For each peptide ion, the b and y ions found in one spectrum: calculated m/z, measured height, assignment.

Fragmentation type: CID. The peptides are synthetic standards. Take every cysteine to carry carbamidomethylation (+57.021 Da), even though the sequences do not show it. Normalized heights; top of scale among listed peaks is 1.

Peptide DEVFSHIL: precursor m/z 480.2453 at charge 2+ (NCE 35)
235.142 | 0.01 = y4++; 245.077 | 0.86 = b2; 245.186 | 0.86 = y2; 344.145 | 0.58 = b3; 358.156 | 0.10 = b6++; 358.211 | 0.10 = y6++; 382.245 | 0.06 = y3; 414.698 | 0.39 = b7++
422.732 | 0.03 = y7++; 469.277 | 0.27 = y4; 491.214 | 0.09 = b4; 578.246 | 0.03 = b5; 616.345 | 1.00 = y5; 715.305 | 0.86 = b6; 715.414 | 0.86 = y6; 828.389 | 0.22 = b7
844.456 | 0.01 = y7

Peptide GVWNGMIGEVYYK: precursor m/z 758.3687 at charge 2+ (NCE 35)
310.176 | 0.13 = y2; 343.176 | 0.03 = b3; 436.232 | 0.01 = y7++; 457.219 | 0.05 = b4; 473.239 | 0.36 = y3; 501.752 | 0.01 = y8++; 514.241 | 0.04 = b5; 530.263 | 0.01 = y9++
572.308 | 0.32 = y4; 587.284 | 0.01 = y10++; 645.281 | 0.09 = b6; 680.324 | 1.00 = y11++; 701.350 | 0.14 = y5; 729.858 | 0.01 = y12++; 758.365 | 0.02 = b7; 758.372 | 0.02 = y6
815.387 | 0.05 = b8; 871.456 | 0.60 = y7; 944.429 | 0.10 = b9; 1002.496 | 0.16 = y8; 1043.498 | 0.22 = b10; 1059.518 | 0.37 = y9; 1173.561 | 0.26 = y10; 1206.561 | 0.14 = b11
1359.640 | 0.05 = y11; 1369.625 | 0.11 = b12; 1458.709 | 0.01 = y12

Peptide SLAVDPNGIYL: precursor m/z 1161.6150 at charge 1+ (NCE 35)
408.249 | 0.01 = y3; 465.271 | 0.01 = y4; 486.256 | 0.02 = b5; 579.314 | 0.02 = y5; 583.309 | 0.01 = b6; 676.366 | 0.57 = y6; 697.352 | 0.06 = b7; 754.373 | 0.06 = b8
791.393 | 0.25 = y7; 867.457 | 1.00 = b9; 890.462 | 0.06 = y8; 961.499 | 0.10 = y9; 1030.520 | 0.56 = b10; 1074.583 | 0.01 = y10

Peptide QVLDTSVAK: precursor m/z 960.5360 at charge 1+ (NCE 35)
317.218 | 0.06 = y3; 341.218 | 0.05 = b3; 404.250 | 0.13 = y4; 456.245 | 0.05 = b4; 505.298 | 1.00 = y5; 557.293 | 0.06 = b5; 620.325 | 0.23 = y6; 644.325 | 0.08 = b6
733.409 | 0.28 = y7; 743.393 | 0.20 = b7; 814.430 | 0.39 = b8; 832.477 | 0.16 = y8

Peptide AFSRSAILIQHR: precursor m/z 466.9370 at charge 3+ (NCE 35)
175.119 | 0.12 = y1; 219.113 | 0.03 = b2; 220.622 | 0.03 = y3++; 275.143 | 0.01 = b5++; 277.164 | 0.18 = y4++; 306.145 | 0.01 = b3; 310.661 | 0.09 = b6++; 312.178 | 0.33 = y2
333.706 | 0.31 = y5++; 367.203 | 0.10 = b7++; 390.248 | 0.09 = y6++; 423.745 | 0.25 = b8++; 425.767 | 0.06 = y7++; 440.236 | 1.00 = y3; 462.246 | 0.04 = b4; 469.283 | 0.01 = y8++
480.287 | 0.02 = b9++; 544.317 | 0.04 = b10++; 549.278 | 0.06 = b5; 553.320 | 0.98 = y4; 590.849 | 0.52 = y10++; 612.846 | 0.14 = b11++; 620.315 | 0.31 = b6; 664.383 | 0.11 = y11++
666.405 | 0.37 = y5; 733.399 | 0.77 = b7; 779.489 | 0.03 = y6; 846.483 | 0.47 = b8; 959.567 | 0.05 = b9; 1087.626 | 0.02 = b10